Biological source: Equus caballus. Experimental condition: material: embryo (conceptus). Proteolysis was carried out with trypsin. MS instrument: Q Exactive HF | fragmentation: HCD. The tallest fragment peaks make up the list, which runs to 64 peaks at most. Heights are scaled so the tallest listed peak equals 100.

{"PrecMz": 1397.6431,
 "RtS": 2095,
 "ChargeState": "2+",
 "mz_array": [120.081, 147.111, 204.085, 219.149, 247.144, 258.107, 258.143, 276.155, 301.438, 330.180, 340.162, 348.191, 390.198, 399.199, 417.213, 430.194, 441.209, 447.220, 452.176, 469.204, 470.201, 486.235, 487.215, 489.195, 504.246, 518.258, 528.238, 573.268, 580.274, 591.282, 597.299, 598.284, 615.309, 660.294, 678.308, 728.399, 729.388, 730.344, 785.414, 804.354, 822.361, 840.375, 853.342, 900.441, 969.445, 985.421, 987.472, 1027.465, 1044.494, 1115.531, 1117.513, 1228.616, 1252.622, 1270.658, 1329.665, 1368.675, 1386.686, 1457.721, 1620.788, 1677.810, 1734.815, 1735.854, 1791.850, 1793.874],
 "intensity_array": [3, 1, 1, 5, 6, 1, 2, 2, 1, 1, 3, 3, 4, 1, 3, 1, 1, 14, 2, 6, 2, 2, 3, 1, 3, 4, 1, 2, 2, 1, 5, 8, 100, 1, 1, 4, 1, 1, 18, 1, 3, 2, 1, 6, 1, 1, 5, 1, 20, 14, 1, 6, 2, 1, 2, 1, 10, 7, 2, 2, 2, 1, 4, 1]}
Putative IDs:
1) FVTSSSSGSYGGGYAGTLAGSDGLPAGNEK: high
Formula: C119H180N32O46
Monoisotopic mass: 2793.2729 Da
Error: -0.5 ppm
Cleavages seen: 23 of 29
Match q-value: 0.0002
Protein match: Keratin, type I cytoskeletal 19 (A0A3Q2L5E0)
Position in protein: 52-81
Organism: Equus caballus
Order not fixed by the main ion series: F1-V2, S4-S9
What each peak is:
- 120.08: F immonium
- 147.11: y1
- 219.15: a2
- 247.14: b2
- 258.14: y2-H2O
- 276.16: y2
- 330.18: b3-H2O
- 340.16: internal PAGN
- 348.19: b3
- 390.20: y3
- 417.21: b4-H2O
- 430.19: y4-NH3
- 447.22: y4
- 469.20: internal PAGNE
- 504.25: b5-H2O
- 518.26: y5
- 591.28: b6-H2O
- 597.30: y6-H2O
- 598.28: y6-NH3
- 615.31: y6
- 678.31: b7-H2O
- 728.40: y7
- 785.41: y8
- 822.36: b9-H2O
- 840.38: b9
- 900.44: y9
- 985.42: b10-H2O
- 987.47: y10
- 1027.47: y11-NH3
- 1044.49: y11
- 1115.53: y12
- 1228.62: y13
- 1329.67: y14
- 1368.68: y15-H2O
- 1386.69: y15
- 1457.72: y16
- 1620.79: y17
- 1677.81: y18
- 1734.82: y19
- 1791.85: y20